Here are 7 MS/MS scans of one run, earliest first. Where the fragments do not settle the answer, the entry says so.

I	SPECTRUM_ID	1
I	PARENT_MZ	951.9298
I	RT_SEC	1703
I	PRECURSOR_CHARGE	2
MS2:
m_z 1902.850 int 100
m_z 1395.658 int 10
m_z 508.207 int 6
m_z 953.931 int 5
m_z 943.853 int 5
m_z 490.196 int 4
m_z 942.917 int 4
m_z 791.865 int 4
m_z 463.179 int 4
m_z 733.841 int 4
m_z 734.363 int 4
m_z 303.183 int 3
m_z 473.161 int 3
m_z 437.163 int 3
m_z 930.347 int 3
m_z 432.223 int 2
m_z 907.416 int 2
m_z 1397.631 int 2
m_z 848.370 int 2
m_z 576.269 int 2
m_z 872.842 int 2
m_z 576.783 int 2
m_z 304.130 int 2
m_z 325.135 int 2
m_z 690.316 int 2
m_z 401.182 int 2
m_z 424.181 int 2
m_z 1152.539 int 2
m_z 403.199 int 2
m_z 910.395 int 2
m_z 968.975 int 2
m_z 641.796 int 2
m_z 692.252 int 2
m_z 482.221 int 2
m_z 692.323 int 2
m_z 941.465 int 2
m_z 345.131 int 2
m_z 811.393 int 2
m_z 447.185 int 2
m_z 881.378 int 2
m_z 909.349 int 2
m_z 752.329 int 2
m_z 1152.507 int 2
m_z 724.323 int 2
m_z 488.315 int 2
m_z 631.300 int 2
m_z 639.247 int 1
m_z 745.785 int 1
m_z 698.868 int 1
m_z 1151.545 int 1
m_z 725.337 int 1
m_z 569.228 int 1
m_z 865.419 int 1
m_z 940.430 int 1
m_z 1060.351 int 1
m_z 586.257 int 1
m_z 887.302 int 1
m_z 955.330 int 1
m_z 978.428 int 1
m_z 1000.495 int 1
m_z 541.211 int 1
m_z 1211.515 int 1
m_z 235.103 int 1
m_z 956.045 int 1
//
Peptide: SAYDAPFPDESYKEGAR
Posterior probability: 0.90
Fragment matches: 303.183 = y(3) +GAR; 432.223 = y(4) +E; 1151.545 = y(10); 576.269 = y(10)(2+); 1395.658 = y(12) +PF; 733.841 = y(13)(2+) +A; 437.163 = b(4); 508.207 = b(5) +A; 752.329 = b(7) +PF; 725.337 = y(13)-17(2+); 304.130 = b(3)-18; 490.196 = b(5)-18; 942.917 = precursor-18(2+); 1902.850 = precursor; 1152.539 = y(10) 13C

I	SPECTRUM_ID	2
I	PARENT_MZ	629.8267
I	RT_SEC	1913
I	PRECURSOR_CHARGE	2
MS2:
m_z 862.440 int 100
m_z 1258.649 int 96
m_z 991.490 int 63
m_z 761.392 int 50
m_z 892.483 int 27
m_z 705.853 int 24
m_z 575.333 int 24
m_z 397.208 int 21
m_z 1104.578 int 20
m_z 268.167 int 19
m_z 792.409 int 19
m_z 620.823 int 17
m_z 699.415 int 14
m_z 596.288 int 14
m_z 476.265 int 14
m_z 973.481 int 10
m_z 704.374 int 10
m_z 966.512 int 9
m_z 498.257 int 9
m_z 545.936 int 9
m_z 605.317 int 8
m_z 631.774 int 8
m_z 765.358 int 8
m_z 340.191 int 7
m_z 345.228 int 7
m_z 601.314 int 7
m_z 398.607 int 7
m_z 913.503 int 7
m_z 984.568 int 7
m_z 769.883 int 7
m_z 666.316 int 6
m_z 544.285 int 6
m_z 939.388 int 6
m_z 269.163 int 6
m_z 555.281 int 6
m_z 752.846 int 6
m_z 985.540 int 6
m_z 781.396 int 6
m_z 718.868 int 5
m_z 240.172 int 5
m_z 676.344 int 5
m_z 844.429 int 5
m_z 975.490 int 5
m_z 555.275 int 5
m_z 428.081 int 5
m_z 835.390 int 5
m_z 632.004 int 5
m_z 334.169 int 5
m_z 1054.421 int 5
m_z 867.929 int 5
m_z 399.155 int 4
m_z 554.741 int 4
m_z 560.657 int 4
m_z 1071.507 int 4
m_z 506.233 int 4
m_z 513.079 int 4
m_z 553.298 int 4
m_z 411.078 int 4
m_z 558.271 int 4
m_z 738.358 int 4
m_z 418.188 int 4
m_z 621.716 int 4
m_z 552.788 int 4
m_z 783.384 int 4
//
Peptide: GPLETGEVMVAR
Posterior probability: 0.99
Fragment matches: 345.228 = y(3) +VAR; 476.265 = y(4) +M; 575.333 = y(5) +V; 704.374 = y(6) +E; 761.392 = y(7) +G; 862.440 = y(8) +T; 991.490 = y(9) +E; 1104.578 = y(10) +L; 552.788 = y(10)(2+); 601.314 = y(11)(2+) +P; 268.167 = b(3) +GPL; 397.208 = b(4) +E; 498.257 = b(5) +T; 555.275 = b(6) +G; 783.384 = b(8) +EV; 844.429 = y(8)-18; 973.481 = y(9)-18; 544.285 = y(10)-17(2+); 666.316 = b(7)-18; 240.172 = a(3); 620.823 = precursor-18(2+); 1258.649 = precursor

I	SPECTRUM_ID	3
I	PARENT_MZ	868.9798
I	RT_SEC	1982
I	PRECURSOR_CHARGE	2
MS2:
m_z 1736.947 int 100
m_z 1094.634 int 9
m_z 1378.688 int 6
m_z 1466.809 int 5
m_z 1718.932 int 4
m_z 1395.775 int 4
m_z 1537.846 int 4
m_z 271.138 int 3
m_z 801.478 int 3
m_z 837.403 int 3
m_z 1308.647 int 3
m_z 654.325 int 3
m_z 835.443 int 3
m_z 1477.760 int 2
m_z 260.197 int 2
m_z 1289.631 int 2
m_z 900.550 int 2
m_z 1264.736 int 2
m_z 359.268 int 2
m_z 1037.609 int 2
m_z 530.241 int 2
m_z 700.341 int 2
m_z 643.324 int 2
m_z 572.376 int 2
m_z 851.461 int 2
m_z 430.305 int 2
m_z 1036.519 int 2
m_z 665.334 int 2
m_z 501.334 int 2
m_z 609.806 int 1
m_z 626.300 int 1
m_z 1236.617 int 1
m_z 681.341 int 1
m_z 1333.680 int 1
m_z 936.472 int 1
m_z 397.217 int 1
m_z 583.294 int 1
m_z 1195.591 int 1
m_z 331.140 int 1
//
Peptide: AQAAMGIGHVQTAAAVLK
Posterior probability: 0.99
Fragment matches: 260.197 = y(2) +LK; 359.268 = y(3) +V; 430.305 = y(4) +A; 501.334 = y(5) +A; 572.376 = y(6) +A; 801.478 = y(8) +QT; 900.550 = y(9) +V; 1037.609 = y(10) +H; 1094.634 = y(11) +G; 1264.736 = y(13) +GI; 1395.775 = y(14) +M; 1466.809 = y(15) +A; 1537.846 = y(16) +A; 271.138 = b(3) +AQA; 530.241 = b(6) +AMG; 643.324 = b(7) +I; 700.341 = b(8) +G; 837.403 = b(9) +H; 936.472 = b(10) +V; 583.294 = b(12)(2+) +QT; 1236.617 = b(13) +A; 654.325 = b(14)(2+) +A; 1378.688 = b(15) +A; 1477.760 = b(16) +V; 626.300 = b(7)-17; 609.806 = b(13)-18(2+); 1289.631 = b(14)-18; 681.341 = b(15)-17(2+); 1736.947 = precursor

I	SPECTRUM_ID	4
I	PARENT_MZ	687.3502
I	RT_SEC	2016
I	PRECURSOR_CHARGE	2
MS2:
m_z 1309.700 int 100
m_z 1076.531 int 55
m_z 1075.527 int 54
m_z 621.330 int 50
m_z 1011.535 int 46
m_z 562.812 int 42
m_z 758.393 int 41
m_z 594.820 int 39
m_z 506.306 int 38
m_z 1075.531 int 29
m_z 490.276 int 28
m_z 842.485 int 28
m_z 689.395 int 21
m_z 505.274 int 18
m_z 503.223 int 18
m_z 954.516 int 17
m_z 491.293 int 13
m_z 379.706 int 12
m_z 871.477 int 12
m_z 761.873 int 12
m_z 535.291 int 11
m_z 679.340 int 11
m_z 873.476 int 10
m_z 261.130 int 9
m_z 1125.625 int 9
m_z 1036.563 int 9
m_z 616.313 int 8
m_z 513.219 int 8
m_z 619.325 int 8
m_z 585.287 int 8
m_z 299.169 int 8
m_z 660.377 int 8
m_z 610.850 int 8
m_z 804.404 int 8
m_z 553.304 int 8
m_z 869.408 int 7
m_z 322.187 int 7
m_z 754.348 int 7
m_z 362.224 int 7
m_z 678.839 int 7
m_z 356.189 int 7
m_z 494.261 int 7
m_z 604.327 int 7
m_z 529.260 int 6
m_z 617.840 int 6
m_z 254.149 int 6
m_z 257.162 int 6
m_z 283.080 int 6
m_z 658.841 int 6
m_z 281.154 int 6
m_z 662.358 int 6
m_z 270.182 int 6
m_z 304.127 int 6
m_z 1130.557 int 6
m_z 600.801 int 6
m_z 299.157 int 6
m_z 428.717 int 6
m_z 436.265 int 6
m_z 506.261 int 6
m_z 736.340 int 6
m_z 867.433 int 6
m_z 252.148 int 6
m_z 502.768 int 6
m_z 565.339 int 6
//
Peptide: GQIGM(+15.99)LHDALFR
Posterior probability: 0.99
Fragment matches: 322.187 = y(2) +FR; 506.306 = y(4) +AL; 621.330 = y(5) +D; 758.393 = y(6) +H; 379.706 = y(6)(2+); 871.477 = y(7) +L; 1075.531 = y(9) +GM(+15.99); 594.820 = y(10)(2+) +I; 658.841 = y(11)(2+) +Q; 299.169 = b(3) +GQI; 356.189 = b(4) +G; 503.223 = b(5) +M(+15.99); 616.313 = b(6) +L; 954.516 = y(8)-64; 1011.535 = y(9)-64; 529.260 = y(9)-18(2+); 562.812 = y(10)-64(2+); 736.340 = b(7)-17; 678.839 = precursor-17(2+); 679.340 = precursor-17(2+) 13C

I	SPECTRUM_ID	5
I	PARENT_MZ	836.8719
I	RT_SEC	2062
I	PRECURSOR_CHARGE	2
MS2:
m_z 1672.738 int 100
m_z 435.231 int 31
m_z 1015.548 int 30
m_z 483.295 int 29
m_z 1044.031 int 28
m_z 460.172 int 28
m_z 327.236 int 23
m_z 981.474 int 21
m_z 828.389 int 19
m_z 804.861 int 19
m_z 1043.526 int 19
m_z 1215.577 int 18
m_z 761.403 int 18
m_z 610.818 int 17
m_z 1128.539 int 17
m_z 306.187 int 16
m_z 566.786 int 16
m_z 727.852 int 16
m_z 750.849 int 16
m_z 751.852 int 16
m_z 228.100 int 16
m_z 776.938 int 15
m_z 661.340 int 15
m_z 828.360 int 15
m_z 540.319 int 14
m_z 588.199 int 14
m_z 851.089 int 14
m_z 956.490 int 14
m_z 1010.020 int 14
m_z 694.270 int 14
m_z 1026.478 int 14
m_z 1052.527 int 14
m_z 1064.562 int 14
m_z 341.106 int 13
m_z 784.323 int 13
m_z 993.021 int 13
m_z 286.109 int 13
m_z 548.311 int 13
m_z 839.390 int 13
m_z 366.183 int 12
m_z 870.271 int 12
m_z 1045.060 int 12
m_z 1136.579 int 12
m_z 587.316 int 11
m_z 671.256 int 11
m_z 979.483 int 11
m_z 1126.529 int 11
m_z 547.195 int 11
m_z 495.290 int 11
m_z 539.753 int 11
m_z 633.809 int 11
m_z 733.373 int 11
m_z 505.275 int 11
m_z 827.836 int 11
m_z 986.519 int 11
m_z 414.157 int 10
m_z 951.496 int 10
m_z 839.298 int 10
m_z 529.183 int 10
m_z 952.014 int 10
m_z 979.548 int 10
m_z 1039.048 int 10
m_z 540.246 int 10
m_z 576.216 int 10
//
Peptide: DGTDASFM(+15.99)ADVIEASK
Posterior probability: 0.90
Fragment matches: 761.403 = y(7); 979.483 = y(9) +M(+15.99)A; 1126.529 = y(10) +F; 750.849 = y(14)(2+); 460.172 = b(5); 547.195 = b(6) +S; 694.270 = b(7) +F; 633.809 = y(12)-18(2+); 529.183 = b(6)-18; 828.360 = precursor-17(2+); 1672.738 = precursor

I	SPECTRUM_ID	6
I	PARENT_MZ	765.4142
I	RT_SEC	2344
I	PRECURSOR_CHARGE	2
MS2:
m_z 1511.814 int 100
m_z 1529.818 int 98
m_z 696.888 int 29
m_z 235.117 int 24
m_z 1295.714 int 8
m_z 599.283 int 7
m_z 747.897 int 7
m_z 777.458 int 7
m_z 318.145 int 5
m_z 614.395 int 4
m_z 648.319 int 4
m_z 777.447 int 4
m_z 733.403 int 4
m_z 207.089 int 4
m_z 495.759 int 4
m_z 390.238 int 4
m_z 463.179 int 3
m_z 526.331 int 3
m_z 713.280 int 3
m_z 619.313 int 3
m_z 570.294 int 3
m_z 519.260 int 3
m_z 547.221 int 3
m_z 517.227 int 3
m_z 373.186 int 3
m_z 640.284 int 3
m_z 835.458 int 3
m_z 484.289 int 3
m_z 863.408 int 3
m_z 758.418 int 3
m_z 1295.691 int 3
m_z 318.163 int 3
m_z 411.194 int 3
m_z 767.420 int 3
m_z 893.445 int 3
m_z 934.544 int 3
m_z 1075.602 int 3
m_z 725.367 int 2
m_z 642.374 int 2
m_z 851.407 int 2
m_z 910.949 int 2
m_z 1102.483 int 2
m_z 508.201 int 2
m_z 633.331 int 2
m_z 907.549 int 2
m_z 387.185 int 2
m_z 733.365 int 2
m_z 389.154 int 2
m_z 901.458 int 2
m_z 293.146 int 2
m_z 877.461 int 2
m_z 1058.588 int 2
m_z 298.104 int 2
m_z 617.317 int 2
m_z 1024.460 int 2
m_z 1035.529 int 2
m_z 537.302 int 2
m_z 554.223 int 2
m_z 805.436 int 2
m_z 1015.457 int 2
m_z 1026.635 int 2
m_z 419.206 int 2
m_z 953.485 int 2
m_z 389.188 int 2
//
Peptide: HPGYANLYAAILAR
Posterior probability: 0.90
Fragment matches: 614.395 = y(6); 777.458 = y(7) +Y; 1295.714 = y(12); 696.888 = y(13)(2+) +P; 235.117 = b(2) +HP; 640.284 = b(6); 526.331 = y(5)-17; 1058.588 = y(10)-17; 1529.818 = precursor

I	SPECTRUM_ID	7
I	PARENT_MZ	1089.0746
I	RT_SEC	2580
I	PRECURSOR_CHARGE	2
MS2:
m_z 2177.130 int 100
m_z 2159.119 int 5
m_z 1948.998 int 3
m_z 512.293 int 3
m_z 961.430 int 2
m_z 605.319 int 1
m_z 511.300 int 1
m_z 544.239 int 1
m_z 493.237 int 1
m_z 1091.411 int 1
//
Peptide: IDNEAAAFELTQHLIGLGHK
Posterior probability: 0.60
Alternative assignments: another sequence or form (0.40)
Fragment matches: 511.300 = y(5); 1948.998 = y(18); 961.430 = b(9); 2177.130 = precursor

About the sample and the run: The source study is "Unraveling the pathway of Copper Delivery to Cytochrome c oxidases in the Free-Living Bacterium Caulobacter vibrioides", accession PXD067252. Species sampled: Caulobacter vibrioides NA1000. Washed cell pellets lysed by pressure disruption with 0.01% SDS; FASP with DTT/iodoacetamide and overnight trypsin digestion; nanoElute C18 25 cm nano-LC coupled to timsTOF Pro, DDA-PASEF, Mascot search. The sample: strain: NA1000; material: whole cells. enzyme=trypsin. Measurements were performed with timsTOF Pro as the instrument.